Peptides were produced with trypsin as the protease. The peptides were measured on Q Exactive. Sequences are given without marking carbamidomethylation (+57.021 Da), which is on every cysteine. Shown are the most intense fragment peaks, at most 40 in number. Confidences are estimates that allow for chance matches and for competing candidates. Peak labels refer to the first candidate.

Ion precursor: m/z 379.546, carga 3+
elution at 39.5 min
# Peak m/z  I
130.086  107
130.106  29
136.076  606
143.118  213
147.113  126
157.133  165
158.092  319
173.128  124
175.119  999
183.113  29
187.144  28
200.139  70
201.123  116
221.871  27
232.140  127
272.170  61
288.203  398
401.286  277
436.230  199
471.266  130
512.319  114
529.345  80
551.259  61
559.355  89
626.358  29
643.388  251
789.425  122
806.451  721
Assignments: 136.076 (Imm-Y); 158.092 (y1-NH3); 175.119 (y1); 200.139 (int(AK)); 288.203 (y2); 401.286 (y3); 512.319 (y4-NH3); 529.345 (y4); 626.358 (y5-NH3); 643.388 (y5); 789.425 (y6-NH3); 806.451 (y6)
Likeliest peptide: MAKYNQLLR
P(correct): 99%
Mods: none | Chemical formula: C50H85N15O13S | Theoretical neutral mass: 1135.6172 Da | Bond coverage: 6 of 8 | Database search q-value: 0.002 | Observed mass: 1135.616 Da